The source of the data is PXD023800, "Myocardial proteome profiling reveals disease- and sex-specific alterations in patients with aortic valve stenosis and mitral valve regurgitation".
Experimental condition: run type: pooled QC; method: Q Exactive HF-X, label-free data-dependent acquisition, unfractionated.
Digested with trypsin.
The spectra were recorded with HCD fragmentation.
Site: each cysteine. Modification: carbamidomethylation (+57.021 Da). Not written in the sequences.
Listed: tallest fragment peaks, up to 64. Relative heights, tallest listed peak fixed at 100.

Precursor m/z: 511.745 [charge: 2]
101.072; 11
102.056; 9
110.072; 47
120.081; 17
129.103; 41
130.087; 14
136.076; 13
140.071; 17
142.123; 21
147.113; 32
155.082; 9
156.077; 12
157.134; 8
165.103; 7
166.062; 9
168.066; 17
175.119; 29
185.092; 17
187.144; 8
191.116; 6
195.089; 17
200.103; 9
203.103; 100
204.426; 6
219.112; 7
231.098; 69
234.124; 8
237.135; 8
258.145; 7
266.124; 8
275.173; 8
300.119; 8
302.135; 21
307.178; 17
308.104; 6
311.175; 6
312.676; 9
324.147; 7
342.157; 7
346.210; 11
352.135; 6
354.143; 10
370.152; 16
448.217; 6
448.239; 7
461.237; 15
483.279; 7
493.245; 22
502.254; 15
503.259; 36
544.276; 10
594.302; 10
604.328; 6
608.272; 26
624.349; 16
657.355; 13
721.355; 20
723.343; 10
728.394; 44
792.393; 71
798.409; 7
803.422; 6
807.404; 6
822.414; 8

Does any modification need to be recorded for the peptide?
Yes, report oxidation on M5.

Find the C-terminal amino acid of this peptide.
The residue is lysine (K).

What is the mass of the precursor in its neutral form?
1021.475 Da; that is (m/z − 1.00728) times 2.

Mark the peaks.
y(1) +K 147.113
y(2) +Q 275.173
y(3) +A 346.210
y(4) +D 461.237
y(5) +M[Oxidation] 608.272
y(6) +L 721.355
y(7) +A 792.393
b(2) +TE 231.098
b(3) +A 302.135
y(1)-H2O 129.103
y(1)-NH3 130.087
y(2)-NH3 258.145
y(5)-CH4SO 544.276
y(6)-CH4SO 657.355
y(7)-CH4SO 728.394
a(2) 203.103
imm Q 101.072
imm E 102.056

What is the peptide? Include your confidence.
TEALM[Oxidation]DAQK
Confidence: confident, 99%